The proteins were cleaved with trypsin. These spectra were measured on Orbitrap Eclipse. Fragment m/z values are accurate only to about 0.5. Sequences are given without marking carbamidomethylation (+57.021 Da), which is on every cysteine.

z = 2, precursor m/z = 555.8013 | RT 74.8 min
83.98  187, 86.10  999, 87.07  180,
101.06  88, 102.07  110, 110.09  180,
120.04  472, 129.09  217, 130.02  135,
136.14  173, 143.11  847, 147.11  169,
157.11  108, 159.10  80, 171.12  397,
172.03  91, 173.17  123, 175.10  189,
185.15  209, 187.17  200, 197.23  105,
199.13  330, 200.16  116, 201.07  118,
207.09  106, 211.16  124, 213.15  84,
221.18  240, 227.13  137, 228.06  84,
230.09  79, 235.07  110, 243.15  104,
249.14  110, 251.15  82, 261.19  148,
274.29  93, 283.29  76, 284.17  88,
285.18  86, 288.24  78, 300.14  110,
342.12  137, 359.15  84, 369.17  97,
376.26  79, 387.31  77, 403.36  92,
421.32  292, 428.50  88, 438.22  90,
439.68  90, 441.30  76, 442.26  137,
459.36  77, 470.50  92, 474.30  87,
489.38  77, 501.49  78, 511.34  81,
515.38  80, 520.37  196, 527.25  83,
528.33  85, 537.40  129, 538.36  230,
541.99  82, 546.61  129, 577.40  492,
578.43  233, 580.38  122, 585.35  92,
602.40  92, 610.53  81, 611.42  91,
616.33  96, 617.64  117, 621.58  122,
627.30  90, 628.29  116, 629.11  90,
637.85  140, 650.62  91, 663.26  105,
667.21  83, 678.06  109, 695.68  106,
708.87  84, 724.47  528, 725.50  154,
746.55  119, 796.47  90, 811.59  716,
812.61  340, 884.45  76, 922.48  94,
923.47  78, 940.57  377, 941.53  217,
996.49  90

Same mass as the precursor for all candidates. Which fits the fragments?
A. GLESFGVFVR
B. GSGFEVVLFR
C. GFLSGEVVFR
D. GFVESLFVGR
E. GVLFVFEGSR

A. Series b and y, matched ions: 13 for A, 3 for B, 4 for C, 4 for D and 5 for E.

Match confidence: 99%
Peak identities: 175.10 -> y_1, 274.29 -> y_2, 421.32 -> y_3, 520.37 -> y_4, 577.40 -> y_5, 724.47 -> y_6, 811.59 -> y_7, 940.57 -> y_8, 171.12 -> b_2, 300.14 -> b_3, 387.31 -> b_4, 157.11 -> y_1-H2O, 922.48 -> y_8-H2O, 369.17 -> b_4-H2O, 143.11 -> a_2, 86.10 -> imm L/I, 120.04 -> imm F, 578.43 -> y_5 isotope, 725.50 -> y_6 isotope, 812.61 -> y_7 isotope, 941.53 -> y_8 isotope